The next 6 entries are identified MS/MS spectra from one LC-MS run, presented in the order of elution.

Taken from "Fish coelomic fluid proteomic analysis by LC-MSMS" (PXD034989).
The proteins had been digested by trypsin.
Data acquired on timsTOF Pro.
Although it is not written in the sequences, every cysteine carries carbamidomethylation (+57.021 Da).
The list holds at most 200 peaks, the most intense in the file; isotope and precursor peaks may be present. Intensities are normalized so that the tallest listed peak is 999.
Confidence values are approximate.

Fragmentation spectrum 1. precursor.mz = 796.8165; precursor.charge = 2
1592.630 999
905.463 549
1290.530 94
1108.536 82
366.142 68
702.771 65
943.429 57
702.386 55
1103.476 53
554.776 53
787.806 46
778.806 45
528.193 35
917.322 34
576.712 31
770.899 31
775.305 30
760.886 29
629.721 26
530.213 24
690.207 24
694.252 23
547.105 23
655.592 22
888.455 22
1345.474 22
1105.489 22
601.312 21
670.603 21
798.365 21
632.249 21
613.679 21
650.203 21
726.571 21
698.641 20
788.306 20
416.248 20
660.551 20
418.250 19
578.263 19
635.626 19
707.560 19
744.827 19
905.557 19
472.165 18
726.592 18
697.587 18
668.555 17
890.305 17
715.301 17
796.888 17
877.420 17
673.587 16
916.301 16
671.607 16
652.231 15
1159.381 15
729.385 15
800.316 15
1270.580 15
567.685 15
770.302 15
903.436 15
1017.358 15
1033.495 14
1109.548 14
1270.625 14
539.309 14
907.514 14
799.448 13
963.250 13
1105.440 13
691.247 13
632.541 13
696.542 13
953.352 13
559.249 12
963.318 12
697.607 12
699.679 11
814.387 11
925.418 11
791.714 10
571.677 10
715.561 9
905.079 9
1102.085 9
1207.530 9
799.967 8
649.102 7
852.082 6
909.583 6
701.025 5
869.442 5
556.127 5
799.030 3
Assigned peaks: 416.25 [y4] | 814.39 [y7] | 943.43 [y8] | 1103.48 [y9] | 702.77 [y12 2+] | 650.20 [b6] | 916.30 [b8] | 1017.36 [b9] | 1345.47 [b12] | 559.25 [y5-NH3] | 925.42 [y8-H2O] | 694.25 [y12-NH3 2+] | 472.17 [b5-H2O] | 1159.38 [b10-H2O] | 787.81 [precursor-H2O 2+] | 1592.63 [precursor] | 788.31 [precursor-H2O 2+ M+1]
Putative peptide: STDGECEHTCPATK
Conf.: 0.90
Alternatives: none found

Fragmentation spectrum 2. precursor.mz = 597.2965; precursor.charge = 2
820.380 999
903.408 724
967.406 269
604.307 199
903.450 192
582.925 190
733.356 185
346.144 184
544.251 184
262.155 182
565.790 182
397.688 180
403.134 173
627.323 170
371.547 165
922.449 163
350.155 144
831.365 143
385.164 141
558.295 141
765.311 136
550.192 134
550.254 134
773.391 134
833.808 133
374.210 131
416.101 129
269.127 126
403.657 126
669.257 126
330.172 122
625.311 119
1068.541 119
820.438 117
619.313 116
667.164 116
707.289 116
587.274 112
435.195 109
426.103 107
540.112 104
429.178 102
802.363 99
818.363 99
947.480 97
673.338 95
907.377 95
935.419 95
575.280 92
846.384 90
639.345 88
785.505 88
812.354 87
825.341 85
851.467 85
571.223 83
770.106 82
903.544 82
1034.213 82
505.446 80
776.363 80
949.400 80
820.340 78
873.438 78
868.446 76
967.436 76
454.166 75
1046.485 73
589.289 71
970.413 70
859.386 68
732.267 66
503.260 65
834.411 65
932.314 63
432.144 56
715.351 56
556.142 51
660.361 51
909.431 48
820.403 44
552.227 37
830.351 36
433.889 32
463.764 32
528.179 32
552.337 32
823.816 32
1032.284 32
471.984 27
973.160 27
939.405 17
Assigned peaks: 503.26 [y4] | 604.31 [y5] | 733.36 [y6] | 967.41 [y8] | 374.21 [b3] | 820.38 [b7] | 587.27 [y5-NH3] | 715.35 [y6-H2O] | 949.40 [y8-H2O] | 673.34 [b6-H2O] | 802.36 [b7-H2O]
Putative peptide: LLM(+15.99)SETEQAR
Conf.: 0.99
Alternatives: none found

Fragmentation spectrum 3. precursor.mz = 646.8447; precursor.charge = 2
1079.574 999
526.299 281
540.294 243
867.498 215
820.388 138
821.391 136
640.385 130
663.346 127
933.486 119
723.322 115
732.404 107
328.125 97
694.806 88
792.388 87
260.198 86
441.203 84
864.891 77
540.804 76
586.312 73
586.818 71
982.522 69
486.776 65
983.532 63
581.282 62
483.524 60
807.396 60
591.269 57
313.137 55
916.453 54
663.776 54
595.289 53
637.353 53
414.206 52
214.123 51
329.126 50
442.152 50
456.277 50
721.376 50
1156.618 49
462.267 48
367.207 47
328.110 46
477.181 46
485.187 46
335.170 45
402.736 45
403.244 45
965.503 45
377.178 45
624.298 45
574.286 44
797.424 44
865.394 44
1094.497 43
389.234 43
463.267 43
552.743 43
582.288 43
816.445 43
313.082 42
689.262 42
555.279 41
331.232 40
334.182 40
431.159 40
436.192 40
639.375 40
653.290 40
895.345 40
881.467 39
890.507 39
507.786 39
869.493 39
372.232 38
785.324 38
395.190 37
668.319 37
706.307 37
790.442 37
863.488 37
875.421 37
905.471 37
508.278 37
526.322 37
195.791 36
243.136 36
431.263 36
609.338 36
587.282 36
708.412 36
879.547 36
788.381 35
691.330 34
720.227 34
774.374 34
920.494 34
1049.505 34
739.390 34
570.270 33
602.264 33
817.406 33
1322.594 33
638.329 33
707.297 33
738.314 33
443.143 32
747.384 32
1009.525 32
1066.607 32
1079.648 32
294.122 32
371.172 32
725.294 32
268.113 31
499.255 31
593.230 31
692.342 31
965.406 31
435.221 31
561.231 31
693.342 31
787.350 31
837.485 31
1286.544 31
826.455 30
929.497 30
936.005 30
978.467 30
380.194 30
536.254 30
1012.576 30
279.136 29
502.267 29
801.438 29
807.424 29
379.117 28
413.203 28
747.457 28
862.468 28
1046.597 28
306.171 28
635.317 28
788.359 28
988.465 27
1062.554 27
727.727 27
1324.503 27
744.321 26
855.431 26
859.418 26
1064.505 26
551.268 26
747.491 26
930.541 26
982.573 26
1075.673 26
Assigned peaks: 260.20 [y2] | 389.23 [y3] | 526.30 [y4] | 639.38 [y5] | 867.50 [y7] | 982.52 [y8] | 1079.57 [y9] | 540.29 [y9 2+] | 214.12 [b2] | 508.28 [y4-H2O] | 965.50 [y8-NH3] | 1062.55 [y9-NH3] | 638.33 [precursor-NH3 2+] | 380.19 [internal LHE] | 983.53 [y8 M+1]
Putative peptide: NVPDDLLHELK
Conf.: 0.99
Alternatives: none found

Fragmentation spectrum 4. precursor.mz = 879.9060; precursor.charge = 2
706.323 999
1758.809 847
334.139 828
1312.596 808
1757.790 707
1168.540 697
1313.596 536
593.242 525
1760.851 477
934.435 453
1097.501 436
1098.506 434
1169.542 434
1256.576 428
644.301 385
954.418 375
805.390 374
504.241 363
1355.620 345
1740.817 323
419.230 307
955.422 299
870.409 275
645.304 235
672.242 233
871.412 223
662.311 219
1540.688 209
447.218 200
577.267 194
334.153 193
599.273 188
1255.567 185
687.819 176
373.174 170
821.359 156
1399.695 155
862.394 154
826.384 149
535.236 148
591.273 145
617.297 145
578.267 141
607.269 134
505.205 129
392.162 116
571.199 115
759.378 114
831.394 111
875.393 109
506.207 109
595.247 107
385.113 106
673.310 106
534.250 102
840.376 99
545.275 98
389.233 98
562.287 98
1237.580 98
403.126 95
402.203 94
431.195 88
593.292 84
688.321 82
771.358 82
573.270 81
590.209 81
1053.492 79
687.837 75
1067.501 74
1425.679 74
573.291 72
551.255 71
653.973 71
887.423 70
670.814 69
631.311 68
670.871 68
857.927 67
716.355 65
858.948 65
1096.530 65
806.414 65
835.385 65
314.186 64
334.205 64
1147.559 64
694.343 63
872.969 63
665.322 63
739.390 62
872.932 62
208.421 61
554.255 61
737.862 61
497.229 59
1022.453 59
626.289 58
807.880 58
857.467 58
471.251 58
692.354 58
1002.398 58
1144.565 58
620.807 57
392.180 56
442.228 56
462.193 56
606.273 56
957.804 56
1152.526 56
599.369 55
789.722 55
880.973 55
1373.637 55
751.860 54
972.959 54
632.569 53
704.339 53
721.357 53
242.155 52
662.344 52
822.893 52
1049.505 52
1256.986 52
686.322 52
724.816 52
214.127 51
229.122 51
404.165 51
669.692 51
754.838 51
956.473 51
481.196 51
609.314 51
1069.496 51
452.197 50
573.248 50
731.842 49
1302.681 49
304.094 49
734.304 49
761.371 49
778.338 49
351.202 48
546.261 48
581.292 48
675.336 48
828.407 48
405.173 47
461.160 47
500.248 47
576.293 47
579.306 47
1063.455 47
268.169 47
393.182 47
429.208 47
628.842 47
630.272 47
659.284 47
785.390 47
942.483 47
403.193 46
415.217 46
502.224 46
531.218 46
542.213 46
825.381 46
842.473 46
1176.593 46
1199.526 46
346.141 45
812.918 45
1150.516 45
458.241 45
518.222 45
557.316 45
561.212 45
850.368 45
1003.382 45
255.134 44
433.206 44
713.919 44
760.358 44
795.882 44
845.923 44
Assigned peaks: 593.24 [y5] | 706.32 [y6] | 805.39 [y7] | 934.44 [y8] | 1097.50 [y9] | 1168.54 [y10] | 1255.57 [y11] | 1312.60 [y12] | 1425.68 [y13] | 1540.69 [y14] | 334.14 [b3] | 447.22 [b4] | 504.24 [b5] | 591.27 [b6] | 662.31 [b7] | 825.38 [b8] | 954.42 [b9] | 1053.49 [b10] | 373.17 [y3-H2O] | 1150.52 [y10-H2O] | 1237.58 [y11-H2O] | 704.34 [y13-H2O 2+] | 429.21 [b4-H2O] | 573.27 [b6-H2O] | 644.30 [b7-H2O] | 419.23 [a4] | 1758.81 [precursor] | 392.18 [internal YEV] | 415.22 [internal VLSD] | 645.30 [b7-H2O M+1] | 955.42 [b9 M+1] | 1098.51 [y9 M+1] | 1169.54 [y10 M+1] | 1313.60 [y12 M+1]
Putative peptide: FADLGSAYEVLSDDEK
Conf.: 0.99
Alternatives: none found

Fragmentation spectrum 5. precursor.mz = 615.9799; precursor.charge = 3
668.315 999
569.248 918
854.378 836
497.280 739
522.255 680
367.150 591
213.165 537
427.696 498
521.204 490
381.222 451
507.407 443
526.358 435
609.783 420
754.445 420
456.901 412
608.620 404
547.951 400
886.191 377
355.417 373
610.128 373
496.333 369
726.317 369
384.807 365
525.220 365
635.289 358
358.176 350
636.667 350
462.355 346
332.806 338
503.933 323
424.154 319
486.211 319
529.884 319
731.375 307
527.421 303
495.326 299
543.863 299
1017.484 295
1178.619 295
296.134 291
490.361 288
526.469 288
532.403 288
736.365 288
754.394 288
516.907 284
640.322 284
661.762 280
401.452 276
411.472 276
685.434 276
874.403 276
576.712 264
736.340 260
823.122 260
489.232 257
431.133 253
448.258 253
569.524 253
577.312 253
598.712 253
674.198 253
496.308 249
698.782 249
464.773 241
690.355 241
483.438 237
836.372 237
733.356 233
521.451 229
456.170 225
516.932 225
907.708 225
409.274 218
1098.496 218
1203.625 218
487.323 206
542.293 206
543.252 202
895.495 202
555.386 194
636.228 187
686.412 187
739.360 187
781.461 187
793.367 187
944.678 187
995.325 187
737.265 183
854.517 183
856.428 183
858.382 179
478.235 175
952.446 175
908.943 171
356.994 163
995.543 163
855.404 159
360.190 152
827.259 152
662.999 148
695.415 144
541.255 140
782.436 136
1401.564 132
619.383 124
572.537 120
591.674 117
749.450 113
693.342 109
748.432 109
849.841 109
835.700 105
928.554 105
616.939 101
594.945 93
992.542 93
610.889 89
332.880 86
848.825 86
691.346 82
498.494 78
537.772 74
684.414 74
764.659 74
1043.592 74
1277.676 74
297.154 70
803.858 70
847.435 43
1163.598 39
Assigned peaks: 619.38 [y5] | 748.43 [y6] | 895.50 [y7] | 448.26 [y7 2+] | 992.54 [y8] | 1178.62 [y10] | 1277.68 [y11] | 296.13 [b3] | 569.25 [b5] | 668.32 [b6] | 739.36 [b7] | 854.38 [b8] | 427.70 [b8 2+] | 1098.50 [b10] | 555.39 [y5-CH4SO] | 928.55 [y8-CH4SO] | 836.37 [b8-H2O] | 541.26 [a5] | 640.32 [a6]
Putative peptide: THGICVADPFEM(+15.99)IVLK
Conf.: 0.90
Alternatives: none found

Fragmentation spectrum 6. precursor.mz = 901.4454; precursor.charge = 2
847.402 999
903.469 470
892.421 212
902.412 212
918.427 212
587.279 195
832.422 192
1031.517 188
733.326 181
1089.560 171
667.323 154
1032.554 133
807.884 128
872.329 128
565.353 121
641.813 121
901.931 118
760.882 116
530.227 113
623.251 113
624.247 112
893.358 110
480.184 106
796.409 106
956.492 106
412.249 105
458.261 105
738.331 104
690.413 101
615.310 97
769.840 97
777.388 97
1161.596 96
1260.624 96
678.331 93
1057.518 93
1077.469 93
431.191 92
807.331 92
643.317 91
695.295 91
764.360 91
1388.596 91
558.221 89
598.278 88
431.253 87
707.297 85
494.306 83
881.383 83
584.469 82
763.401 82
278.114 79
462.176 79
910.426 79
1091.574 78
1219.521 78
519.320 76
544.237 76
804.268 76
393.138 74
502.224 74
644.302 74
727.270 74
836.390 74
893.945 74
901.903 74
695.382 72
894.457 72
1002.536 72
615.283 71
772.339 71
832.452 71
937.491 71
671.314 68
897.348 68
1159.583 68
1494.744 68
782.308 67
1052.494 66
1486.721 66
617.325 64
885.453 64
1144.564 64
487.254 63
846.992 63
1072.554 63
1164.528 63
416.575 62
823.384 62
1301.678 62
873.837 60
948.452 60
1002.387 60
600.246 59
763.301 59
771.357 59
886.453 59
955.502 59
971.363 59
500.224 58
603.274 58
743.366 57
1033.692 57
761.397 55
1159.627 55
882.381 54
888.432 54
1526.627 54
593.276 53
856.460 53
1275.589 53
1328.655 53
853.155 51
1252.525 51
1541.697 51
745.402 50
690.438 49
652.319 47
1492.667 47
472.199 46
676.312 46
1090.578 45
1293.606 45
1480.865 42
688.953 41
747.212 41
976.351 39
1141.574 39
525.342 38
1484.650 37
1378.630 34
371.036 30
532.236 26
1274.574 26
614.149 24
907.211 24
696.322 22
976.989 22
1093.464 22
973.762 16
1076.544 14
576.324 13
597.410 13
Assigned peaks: 587.28 [y4] | 847.40 [y6] | 918.43 [y7] | 1031.52 [y8] | 1159.58 [y9] | 544.24 [b4] | 643.32 [b5] | 771.36 [b6] | 955.50 [b8] | 733.33 [y5-NH3] | 836.39 [y13-NH3 2+] | 937.49 [b8-H2O] | 615.31 [a5] | 743.37 [a6] | 892.42 [precursor-H2O 2+] | 472.20 [internal DEVQ] | 530.23 [internal WDEV]
Putative peptide: LWDEVQLAPYYNYK
Conf.: 0.90
Alternatives: none found